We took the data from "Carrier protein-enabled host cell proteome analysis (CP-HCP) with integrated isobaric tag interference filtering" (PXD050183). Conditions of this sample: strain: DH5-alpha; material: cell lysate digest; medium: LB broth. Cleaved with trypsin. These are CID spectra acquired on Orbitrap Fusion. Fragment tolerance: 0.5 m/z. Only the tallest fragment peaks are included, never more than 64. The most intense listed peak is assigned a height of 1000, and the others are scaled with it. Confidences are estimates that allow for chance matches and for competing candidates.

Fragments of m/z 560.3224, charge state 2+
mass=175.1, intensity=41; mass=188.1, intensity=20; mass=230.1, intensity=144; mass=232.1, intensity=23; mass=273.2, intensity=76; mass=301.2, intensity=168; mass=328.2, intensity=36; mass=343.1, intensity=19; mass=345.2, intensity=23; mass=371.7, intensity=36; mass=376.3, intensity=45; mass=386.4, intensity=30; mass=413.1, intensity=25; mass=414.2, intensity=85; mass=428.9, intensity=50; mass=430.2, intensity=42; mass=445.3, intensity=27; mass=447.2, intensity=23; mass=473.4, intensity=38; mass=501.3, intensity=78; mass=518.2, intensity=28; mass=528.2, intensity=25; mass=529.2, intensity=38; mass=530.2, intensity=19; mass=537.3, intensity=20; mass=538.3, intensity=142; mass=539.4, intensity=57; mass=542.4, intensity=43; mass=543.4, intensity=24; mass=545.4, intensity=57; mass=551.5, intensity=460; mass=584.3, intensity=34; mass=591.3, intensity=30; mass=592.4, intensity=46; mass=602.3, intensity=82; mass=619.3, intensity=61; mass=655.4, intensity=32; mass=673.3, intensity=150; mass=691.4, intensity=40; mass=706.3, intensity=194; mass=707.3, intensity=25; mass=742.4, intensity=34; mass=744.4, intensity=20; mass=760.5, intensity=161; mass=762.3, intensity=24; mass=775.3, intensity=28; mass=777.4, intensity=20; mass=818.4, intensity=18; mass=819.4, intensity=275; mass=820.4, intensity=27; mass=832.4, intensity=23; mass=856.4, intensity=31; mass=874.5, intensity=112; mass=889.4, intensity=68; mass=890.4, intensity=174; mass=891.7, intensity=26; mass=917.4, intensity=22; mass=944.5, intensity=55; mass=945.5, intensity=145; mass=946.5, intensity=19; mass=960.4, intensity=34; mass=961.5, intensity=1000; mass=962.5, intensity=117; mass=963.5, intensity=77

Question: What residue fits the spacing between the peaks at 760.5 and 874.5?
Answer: The peaks are 114.0 apart, matching asparagine (N) with residue mass 114.0.

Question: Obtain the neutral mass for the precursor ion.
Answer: It is 1118.630 Da, since (m/z − 1.00728) × 2 gives that value.

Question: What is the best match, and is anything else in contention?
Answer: (tmt)-ALSTASNAR
P(correct): 99%

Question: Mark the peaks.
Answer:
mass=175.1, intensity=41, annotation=y1; mass=188.1, intensity=20, annotation=?; mass=230.1, intensity=144, annotation=?; mass=232.1, intensity=23, annotation=?; mass=273.2, intensity=76, annotation=a1; mass=301.2, intensity=168, annotation=b1; mass=328.2, intensity=36, annotation=?; mass=343.1, intensity=19, annotation=y3-NH3; mass=345.2, intensity=23, annotation=?; mass=371.7, intensity=36, annotation=?; mass=376.3, intensity=45, annotation=?; mass=386.4, intensity=30, annotation=?; mass=413.1, intensity=25, annotation=?; mass=414.2, intensity=85, annotation=b2; mass=428.9, intensity=50, annotation=?; mass=430.2, intensity=42, annotation=y4-NH3; mass=445.3, intensity=27, annotation=?; mass=447.2, intensity=23, annotation=y4; mass=473.4, intensity=38, annotation=a3; mass=501.3, intensity=78, annotation=b3; mass=518.2, intensity=28, annotation=y5; mass=528.2, intensity=25, annotation=?; mass=529.2, intensity=38, annotation=?; mass=530.2, intensity=19, annotation=?; mass=537.3, intensity=20, annotation=?; mass=538.3, intensity=142, annotation=?; mass=539.4, intensity=57, annotation=?; mass=542.4, intensity=43, annotation=?; mass=543.4, intensity=24, annotation=?; mass=545.4, intensity=57, annotation=?; mass=551.5, intensity=460, annotation=precursor-H2O++; mass=584.3, intensity=34, annotation=b4-H2O; mass=591.3, intensity=30, annotation=?; mass=592.4, intensity=46, annotation=?; mass=602.3, intensity=82, annotation=b4; mass=619.3, intensity=61, annotation=y6; mass=655.4, intensity=32, annotation=b5-H2O; mass=673.3, intensity=150, annotation=b5; mass=691.4, intensity=40, annotation=?; mass=706.3, intensity=194, annotation=y7; mass=707.3, intensity=25, annotation=y7 isotope; mass=742.4, intensity=34, annotation=b6-H2O; mass=744.4, intensity=20, annotation=?; mass=760.5, intensity=161, annotation=b6; mass=762.3, intensity=24, annotation=?; mass=775.3, intensity=28, annotation=?; mass=777.4, intensity=20, annotation=?; mass=818.4, intensity=18, annotation=?; mass=819.4, intensity=275, annotation=y8; mass=820.4, intensity=27, annotation=y8 isotope; mass=832.4, intensity=23, annotation=?; mass=856.4, intensity=31, annotation=b7-H2O; mass=874.5, intensity=112, annotation=b7; mass=889.4, intensity=68, annotation=?; mass=890.4, intensity=174, annotation=?; mass=891.7, intensity=26, annotation=?; mass=917.4, intensity=22, annotation=?; mass=944.5, intensity=55, annotation=?; mass=945.5, intensity=145, annotation=b8; mass=946.5, intensity=19, annotation=b8 isotope; mass=960.4, intensity=34, annotation=?; mass=961.5, intensity=1000, annotation=?; mass=962.5, intensity=117, annotation=?; mass=963.5, intensity=77, annotation=?

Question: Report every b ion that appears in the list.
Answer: b1, b2, b3, b4, b5, b6, b7 and b8.

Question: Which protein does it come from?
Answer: Multidrug resistance protein MdtE (mdtE, Q8X4L0), residues 111 to 119.